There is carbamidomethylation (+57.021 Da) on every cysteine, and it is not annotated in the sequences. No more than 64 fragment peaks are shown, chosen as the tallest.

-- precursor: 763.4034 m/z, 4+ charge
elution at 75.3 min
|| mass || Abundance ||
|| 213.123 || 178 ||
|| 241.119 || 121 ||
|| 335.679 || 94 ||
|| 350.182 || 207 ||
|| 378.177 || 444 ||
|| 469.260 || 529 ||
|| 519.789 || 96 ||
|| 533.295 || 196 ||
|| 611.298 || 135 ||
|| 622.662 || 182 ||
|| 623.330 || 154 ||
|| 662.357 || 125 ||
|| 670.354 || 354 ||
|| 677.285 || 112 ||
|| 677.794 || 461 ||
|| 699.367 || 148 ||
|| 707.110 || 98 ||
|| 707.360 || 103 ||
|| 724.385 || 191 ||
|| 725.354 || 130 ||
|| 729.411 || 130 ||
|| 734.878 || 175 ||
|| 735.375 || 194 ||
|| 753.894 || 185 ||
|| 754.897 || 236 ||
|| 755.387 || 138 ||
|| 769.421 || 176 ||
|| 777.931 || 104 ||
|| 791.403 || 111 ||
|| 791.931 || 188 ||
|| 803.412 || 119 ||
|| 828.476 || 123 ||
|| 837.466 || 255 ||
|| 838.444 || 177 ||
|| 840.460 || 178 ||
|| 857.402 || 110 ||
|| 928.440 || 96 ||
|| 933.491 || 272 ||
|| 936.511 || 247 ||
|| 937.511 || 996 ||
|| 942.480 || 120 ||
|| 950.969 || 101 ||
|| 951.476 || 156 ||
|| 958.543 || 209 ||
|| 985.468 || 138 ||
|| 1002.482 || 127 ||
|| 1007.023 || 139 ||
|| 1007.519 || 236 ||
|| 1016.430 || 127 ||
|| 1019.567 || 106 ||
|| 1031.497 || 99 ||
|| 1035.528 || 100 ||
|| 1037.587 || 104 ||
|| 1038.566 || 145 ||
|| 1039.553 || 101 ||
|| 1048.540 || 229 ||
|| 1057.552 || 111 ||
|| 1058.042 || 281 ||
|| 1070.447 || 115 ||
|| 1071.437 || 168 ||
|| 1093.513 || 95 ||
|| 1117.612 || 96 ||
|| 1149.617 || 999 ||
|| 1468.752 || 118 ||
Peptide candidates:
1) LLSHCLLVTLASHHPADFTPAVHASLDK: 99%
Molecular formula: C137H216N38O39S; Monoisotopic mass: 3049.5808 Da; Error: +1.2 ppm; Explained intensity: 49%; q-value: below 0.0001; Neutral mass: 3049.584 Da; Order not shown by the fragments: L1-C5, A11-H13, P15-D17, A24-K28
Labelled peaks: 937.511 (y9); 469.260 (y9^2); 670.354 (y6); 1058.042 (y20^2); 933.491 (b17^2); 837.466 (b7); 1007.519 (y19^2); 1048.540 (b19-18^2); 533.295 (y5); 735.375 (y14^2 M+1); 724.385 (b6); 791.931 (b14^2); 622.662 (b17^3); 840.460 (y8); 769.421 (y7); 734.878 (y14^2); 951.476 (y18^2 M+1); 1038.566 (y10); 1007.023 (b18^2); 611.298 (b5); 803.412 (y15^2); 1468.752 (y14); 1057.552 (b19^2); 1019.567 (b9-18); 1037.587 (b9); 950.969 (y18^2); 519.789 (y10^2); 335.679 (y6^2)

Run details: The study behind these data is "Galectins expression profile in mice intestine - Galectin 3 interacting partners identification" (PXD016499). The sample was obtained from Mus musculus. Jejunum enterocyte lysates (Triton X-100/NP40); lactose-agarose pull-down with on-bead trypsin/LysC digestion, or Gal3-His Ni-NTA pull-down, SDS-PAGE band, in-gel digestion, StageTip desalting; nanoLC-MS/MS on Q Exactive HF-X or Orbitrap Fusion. Experimental condition: strain: C57BL/6; material: jejunum enterocytes. The proteins had been digested by trypsin. Fragment ions were generated by HCD.